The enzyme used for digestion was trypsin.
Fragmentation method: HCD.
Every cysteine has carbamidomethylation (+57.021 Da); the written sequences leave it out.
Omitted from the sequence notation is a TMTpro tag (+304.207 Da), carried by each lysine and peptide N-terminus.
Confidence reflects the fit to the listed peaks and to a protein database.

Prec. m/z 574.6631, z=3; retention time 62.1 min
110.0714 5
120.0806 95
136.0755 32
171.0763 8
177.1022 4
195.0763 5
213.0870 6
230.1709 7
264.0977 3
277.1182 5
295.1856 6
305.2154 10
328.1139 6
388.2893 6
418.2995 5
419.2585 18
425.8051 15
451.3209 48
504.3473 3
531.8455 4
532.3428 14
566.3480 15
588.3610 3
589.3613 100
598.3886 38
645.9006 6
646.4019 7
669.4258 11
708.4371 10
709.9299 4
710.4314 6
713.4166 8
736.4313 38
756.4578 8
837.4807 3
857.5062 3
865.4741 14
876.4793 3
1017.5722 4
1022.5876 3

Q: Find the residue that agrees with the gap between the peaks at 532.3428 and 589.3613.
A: It works out to 57.0185, which fits glycine (G) (residue mass 57.0215).

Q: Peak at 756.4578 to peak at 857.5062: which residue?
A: Difference 101.0484, in line with threonine (T) (residue mass 101.0477).

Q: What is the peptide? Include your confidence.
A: NLGFETSAFK
Reliability: high, 99%

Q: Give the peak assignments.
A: imm(F) = 120.0806 | FE internal = 277.1182 | whole tag = 305.2154 | b1 = 419.2585 | y1 = 451.3209 | a2 = 504.3473 | b2 = 532.3428 | b3 = 589.3613 | y2 = 598.3886 | y3 = 669.4258 | a4 = 708.4371 | b4 = 736.4313 | y4 = 756.4578 | a5 = 837.4807 | y5 = 857.5062 | b5 = 865.4741

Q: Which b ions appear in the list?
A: b1, b2, b3, b4 and b5.

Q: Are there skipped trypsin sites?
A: No missed sites.

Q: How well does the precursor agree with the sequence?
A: Theoretical m/z 574.6621; mass error +1.7 ppm.